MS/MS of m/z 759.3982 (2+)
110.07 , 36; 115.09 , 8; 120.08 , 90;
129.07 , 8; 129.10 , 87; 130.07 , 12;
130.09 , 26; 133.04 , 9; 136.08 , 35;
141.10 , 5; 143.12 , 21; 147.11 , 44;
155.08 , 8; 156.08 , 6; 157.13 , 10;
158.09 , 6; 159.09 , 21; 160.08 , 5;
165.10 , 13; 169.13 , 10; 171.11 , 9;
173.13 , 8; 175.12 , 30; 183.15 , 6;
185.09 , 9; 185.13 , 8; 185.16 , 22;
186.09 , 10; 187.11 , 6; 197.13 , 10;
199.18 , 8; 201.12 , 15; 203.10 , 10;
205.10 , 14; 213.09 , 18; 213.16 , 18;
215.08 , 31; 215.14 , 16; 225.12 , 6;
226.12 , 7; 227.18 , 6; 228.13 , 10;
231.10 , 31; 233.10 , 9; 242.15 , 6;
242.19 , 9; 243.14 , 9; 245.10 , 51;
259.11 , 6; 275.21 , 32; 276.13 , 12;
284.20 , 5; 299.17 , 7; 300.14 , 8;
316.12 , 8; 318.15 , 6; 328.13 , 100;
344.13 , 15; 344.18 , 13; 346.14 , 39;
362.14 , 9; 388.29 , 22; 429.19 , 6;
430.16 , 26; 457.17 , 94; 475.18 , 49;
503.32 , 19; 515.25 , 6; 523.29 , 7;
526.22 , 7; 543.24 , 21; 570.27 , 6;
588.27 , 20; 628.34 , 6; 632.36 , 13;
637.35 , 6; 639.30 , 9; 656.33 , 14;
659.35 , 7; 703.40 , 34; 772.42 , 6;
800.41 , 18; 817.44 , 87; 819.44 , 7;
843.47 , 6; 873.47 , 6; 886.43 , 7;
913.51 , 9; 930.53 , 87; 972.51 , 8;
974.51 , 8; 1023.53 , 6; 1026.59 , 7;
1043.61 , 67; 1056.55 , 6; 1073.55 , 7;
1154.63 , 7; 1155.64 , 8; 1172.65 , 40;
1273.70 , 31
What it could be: {"(ac)-AMTELLNAEDIKK": "very strong"}
Theoretical neutral mass: 1516.7807 Da | Error: +0.8 ppm | Intensity explained: 65% | Cleavages seen: 11 of 12 | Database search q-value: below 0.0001 | Neutral mass: 1516.782 Da
Assignments: 328.13 b(3)-H2O | 457.17 b(4)-H2O | 930.53 y(8) | 817.44 y(7) | 129.10 y(1)-H2O | 1043.61 y(9) | 245.10 b(2) | 475.18 b(4) | 147.11 y(1) | 1172.65 y(10) | 346.14 b(3) | 703.40 y(6) | 275.21 y(2) | 231.10 int TE | 215.08 int MT-H2O | 1273.70 y(11) | 130.09 y(1)-NH3 | 430.16 int NAED | 388.29 y(3) | 588.27 b(5) | 503.32 y(4) | 800.41 y(7)-NH3 | 213.09 int TE-H2O | 215.14 int EL-CO | 344.13 int MTE-H2O | 205.10 int MT-CO | 344.18 int TEL | 632.36 y(5) | 228.13 int LN | 203.10 int TE-CO | 186.09 int NA | 242.19 int IK | 233.10 int MT | 243.14 int EL | 362.14 int MTE | 199.18 int LL-CO | 886.43 b(8) | 1026.59 y(9)-NH3 | 299.17 int LNA | 158.09 int NA-CO | 637.35 y(11) 2+ | 227.18 int LL | 318.15 a(3) | 225.12 int EL-H2O

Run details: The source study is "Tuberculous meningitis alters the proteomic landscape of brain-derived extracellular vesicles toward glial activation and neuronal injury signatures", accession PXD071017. Material from Oryctolagus cuniculus was analysed. Sample details: material: brain-derived extracellular vesicles. Proteins were digested with trypsin. Data were collected on Orbitrap Exploris 240.